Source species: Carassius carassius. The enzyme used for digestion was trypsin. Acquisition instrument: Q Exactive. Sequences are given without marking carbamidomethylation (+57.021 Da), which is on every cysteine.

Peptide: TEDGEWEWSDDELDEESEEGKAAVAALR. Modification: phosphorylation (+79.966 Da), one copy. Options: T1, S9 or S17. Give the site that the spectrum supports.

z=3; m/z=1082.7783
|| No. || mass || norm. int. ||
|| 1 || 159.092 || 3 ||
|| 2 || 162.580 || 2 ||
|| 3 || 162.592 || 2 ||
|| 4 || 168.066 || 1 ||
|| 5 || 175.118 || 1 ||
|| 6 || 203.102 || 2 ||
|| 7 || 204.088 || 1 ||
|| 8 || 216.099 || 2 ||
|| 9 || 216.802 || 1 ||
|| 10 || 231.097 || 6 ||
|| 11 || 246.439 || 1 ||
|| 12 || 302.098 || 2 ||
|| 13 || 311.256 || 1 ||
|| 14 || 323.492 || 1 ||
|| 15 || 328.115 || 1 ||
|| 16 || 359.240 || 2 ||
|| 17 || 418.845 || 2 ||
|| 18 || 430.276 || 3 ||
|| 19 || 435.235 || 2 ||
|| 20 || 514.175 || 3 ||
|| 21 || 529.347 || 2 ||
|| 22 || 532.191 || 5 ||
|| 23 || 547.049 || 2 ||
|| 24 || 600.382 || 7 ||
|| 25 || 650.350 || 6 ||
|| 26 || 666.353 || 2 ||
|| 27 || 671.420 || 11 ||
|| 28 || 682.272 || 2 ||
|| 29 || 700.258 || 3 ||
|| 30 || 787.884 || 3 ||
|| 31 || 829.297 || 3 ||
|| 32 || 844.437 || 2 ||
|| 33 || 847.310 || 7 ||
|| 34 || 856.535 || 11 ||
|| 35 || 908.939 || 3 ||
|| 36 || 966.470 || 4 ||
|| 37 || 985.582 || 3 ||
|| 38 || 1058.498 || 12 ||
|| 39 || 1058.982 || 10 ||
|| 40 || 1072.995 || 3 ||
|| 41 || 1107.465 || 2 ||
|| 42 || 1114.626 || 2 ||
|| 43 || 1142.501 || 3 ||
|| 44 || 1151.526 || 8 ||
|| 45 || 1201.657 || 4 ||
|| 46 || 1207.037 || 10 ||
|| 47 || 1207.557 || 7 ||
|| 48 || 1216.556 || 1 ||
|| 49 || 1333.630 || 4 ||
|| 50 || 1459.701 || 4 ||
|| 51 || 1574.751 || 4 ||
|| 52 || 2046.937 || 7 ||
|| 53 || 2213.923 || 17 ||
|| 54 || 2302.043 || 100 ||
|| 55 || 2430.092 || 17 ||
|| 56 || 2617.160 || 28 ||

S9, not T1, is consistent with b(2) at 231.097, b(7) at 847.310 and y(20) at 2213.923. S9, not S17, is consistent with y(12) at 1201.657, y(15) at 1574.751 and y(19) at 2046.937. The peptide is TEDGEWEWS[Phospho]DDELDEESEEGKAAVAALR; the site is S9.

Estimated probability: 99%
Peak annotations: 2302.043 = y(21)-H3PO4, 2617.160 = y(23)-H3PO4, 2213.923 = y(20), 1058.498 = y(20)-H3PO4++, 856.535 = y(9), 671.420 = y(7), 1151.526 = y(21)-H3PO4++, 847.310 = b(7), 2046.937 = y(19), 600.382 = y(6), 231.097 = b(2), 532.191 = b(5), 1201.657 = y(12), 1574.751 = y(15), 966.470 = y(18)++, 430.276 = y(4), 514.175 = b(5)-H2O, 787.884 = y(15)++, 829.297 = b(7)-H2O, 159.092 = immonium W, 985.582 = y(10), 908.939 = y(17)++, 700.258 = b(6)-H2O, 529.347 = y(5), 1114.626 = y(11), 359.240 = y(3), 844.437 = y(16)++, 302.098 = internal EDG, 203.102 = a(2), 1107.465 = y(20)++, 328.115 = b(3)-H2O, 175.118 = y(1)